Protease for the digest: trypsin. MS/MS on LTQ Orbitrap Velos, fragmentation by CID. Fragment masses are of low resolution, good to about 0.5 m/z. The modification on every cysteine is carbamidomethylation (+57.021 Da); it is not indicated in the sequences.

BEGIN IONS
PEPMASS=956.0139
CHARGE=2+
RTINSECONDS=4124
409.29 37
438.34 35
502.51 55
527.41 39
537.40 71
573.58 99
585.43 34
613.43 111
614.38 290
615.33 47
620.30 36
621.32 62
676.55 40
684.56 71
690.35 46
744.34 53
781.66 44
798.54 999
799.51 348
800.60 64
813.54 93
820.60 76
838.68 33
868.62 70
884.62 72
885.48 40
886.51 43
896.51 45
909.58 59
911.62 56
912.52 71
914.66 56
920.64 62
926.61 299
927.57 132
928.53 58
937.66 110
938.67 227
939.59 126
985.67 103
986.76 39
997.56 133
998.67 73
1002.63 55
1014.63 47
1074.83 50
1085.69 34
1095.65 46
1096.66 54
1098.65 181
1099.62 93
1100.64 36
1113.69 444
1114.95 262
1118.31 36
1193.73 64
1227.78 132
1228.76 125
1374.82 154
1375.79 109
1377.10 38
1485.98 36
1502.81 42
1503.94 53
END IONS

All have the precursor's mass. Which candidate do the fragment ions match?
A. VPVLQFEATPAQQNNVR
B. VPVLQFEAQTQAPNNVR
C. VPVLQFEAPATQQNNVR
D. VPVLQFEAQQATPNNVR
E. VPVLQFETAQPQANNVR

Answer E: VPVLQFETAQPQANNVR.

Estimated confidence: 0.99
Ions assigned:
mz,ion
409.29,b4
502.51,y4
537.40,b5
573.58,y5
614.38,y11^2
684.56,b6
798.54,y7
799.51,y7 isotope
813.54,b7
896.51,b8-H2O
909.58,y8-NH3
914.66,b8
926.61,y8
927.57,y8 isotope
985.67,b9
986.76,b9 isotope
997.56,y9
998.67,y9 isotope
1085.69,a10
1095.65,b10-H2O
1096.66,b10-NH3
1098.65,y10
1099.62,y10 isotope
1113.69,b10
1193.73,b11-NH3
1227.78,y11
1228.76,y11 isotope
1374.82,y12
1375.79,y12 isotope
1502.81,y13